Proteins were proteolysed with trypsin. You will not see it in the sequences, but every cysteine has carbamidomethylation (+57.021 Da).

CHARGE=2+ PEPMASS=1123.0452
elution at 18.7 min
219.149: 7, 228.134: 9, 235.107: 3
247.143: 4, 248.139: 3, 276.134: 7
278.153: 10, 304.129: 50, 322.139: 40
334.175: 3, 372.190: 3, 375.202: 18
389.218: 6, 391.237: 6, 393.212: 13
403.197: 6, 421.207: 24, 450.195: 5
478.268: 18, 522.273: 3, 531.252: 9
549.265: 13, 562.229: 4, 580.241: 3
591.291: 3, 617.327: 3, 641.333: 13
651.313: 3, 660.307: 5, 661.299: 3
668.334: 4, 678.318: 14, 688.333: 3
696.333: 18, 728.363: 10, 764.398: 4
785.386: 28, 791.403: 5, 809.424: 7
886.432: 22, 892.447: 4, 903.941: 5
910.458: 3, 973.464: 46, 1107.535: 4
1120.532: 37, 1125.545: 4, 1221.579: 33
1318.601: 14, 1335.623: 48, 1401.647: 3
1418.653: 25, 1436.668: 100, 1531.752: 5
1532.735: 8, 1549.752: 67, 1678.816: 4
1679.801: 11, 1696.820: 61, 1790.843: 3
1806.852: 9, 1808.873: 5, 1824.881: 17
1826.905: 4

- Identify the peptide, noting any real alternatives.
  SSFVQFLTNTFSTGSYSLMK
Chance of being right: 99%

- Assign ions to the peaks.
  m/z 219.149: int FV-CO
m/z 228.134: int VQ
m/z 235.107: int SF
m/z 247.143: int FV
m/z 248.139: int QF-CO
m/z 276.134: int QF
m/z 278.153: y2
m/z 304.129: b3-H2O
m/z 322.139: b3
m/z 334.175: int SFV
m/z 375.202: int FVQ
m/z 389.218: int QFL
m/z 391.237: y3
m/z 393.212: a4
m/z 403.197: b4-H2O
m/z 421.207: b4
m/z 450.195: int NTFS
m/z 478.268: y4
m/z 522.273: int FVQF
m/z 531.252: b5-H2O
m/z 549.265: b5
m/z 641.333: y5
m/z 668.334: a6
m/z 678.318: b6-H2O
m/z 696.333: b6
m/z 728.363: y6
m/z 785.386: y7
m/z 791.403: b7-H2O
m/z 809.424: b7
m/z 886.432: y8
m/z 892.447: b8-H2O
m/z 903.941: y16-H2O(2+)
m/z 910.458: b8
m/z 973.464: y9
m/z 1107.535: b10-H2O
m/z 1120.532: y10
m/z 1125.545: b10
m/z 1221.579: y11
m/z 1318.601: y12-NH3
m/z 1335.623: y12
m/z 1418.653: y13-H2O
m/z 1436.668: y13
m/z 1531.752: y14-H2O
m/z 1532.735: y14-NH3
m/z 1549.752: y14
m/z 1678.816: y15-H2O
m/z 1679.801: y15-NH3
m/z 1696.820: y15
m/z 1824.881: y16

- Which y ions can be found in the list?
  y2, y3, y4, y5, y6, y7, y8, y9, y10, y11, y12, y13, y14, y15 and y16.

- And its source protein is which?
  Cag pathogenicity island protein CagA (CagA, A0A097ZNM1, Helicobacter pylori), residues 1139 to 1158.

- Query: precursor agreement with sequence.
  The error is -0.6 ppm relative to the theoretical m/z of 1123.0459.

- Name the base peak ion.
  The m/z 1436.668 peak is y13, meaning the last 13 residues (TNTFSTGSYSLMK), charge 1+.